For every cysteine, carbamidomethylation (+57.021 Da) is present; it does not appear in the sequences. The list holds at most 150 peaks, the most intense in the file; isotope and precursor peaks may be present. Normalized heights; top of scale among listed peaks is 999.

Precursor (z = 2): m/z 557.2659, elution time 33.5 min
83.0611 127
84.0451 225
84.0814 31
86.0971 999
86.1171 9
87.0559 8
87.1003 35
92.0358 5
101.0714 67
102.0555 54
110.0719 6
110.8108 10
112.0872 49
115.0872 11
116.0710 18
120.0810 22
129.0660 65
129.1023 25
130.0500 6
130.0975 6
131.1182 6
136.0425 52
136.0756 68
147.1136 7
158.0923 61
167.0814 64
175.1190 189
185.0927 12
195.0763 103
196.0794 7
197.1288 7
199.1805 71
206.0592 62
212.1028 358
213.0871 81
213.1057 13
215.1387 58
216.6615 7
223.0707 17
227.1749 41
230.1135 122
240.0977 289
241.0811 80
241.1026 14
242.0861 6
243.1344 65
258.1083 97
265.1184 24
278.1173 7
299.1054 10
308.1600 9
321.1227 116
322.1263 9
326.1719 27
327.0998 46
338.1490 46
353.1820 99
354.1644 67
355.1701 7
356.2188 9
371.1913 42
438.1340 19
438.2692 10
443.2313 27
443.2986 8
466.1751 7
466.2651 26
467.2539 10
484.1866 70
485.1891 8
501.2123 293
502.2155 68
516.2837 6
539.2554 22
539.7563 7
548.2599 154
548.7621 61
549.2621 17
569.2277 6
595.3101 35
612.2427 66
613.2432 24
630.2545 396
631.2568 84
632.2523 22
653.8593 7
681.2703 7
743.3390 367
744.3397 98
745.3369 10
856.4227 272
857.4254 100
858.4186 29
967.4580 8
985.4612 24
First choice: QELLEYM(+31.99)R
Match probability: 0.90
Chemical formula: C47H76N12O17S | Error: +0.0 ppm | Intensity explained: 79% | Protein: Calcium-binding and coiled-coil domain-containing protein 1 (CALCOCO1, Q9P1Z2) | Position in protein: 494-501 | Taxon: Homo sapiens | Measured neutral mass: 1112.517 Da
Assignments: 175.12 [y(1) +R]; 338.15 [y(2) +M(+31.99)]; 501.21 [y(3) +Y]; 630.25 [y(4) +E]; 743.34 [y(5) +L]; 856.42 [y(6) +L]; 985.46 [y(7) +E]; 258.11 [b(2) +QE]; 371.19 [b(3) +L]; 158.09 [y(1)-NH3]; 321.12 [y(2)-NH3]; 484.19 [y(3)-NH3]; 612.24 [y(4)-H2O]; 967.46 [y(7)-H2O]; 240.10 [b(2)-H2O]; 241.08 [b(2)-NH3]; 353.18 [b(3)-H2O]; 354.16 [b(3)-NH3]; 466.27 [b(4)-H2O]; 467.25 [b(4)-NH3]; 595.31 [b(5)-H2O]; 101.07 [a(1)]; 230.11 [a(2)]; 548.26 [parent-H2O++]; 199.18 [internal-LL-CO]; 215.14 [internal-EL-CO]; 227.17 [internal-LL]; 243.13 [internal-EL]; 299.11 [internal-YM(+31.99)-CO]; 327.10 [internal-YM(+31.99)]; 356.22 [internal-ELL]; 569.23 [internal-LEYM(+31.99)]; 84.05 [imm(E-H2O)]; 86.10 [imm(L/I)]; 102.06 [imm(E)]; 112.09 [imm(R-NH3)]; 136.08 [imm(Y)]; 87.10 [imm(L/I) 13C]; 241.10 [b(2)-H2O 13C]; 242.09 [b(2)-NH3 13C]; 322.13 [y(2)-NH3 13C]; 355.17 [b(3)-NH3 13C]; 485.19 [y(3)-NH3 13C]; 502.22 [y(3) 13C]; 548.76 [parent-H2O++ 13C]; 549.26 [parent-H2O++ 13C2]; 613.24 [y(4)-H2O 13C]; 631.26 [y(4) 13C]; 744.34 [y(5) 13C]; 745.34 [y(5) 13C2]; 857.43 [y(6) 13C]

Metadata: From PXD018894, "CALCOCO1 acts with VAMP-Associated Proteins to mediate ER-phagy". This sample is of Homo sapiens origin. Digestion of the proteins employed trypsin. Data were collected with HCD fragmentation on Q Exactive.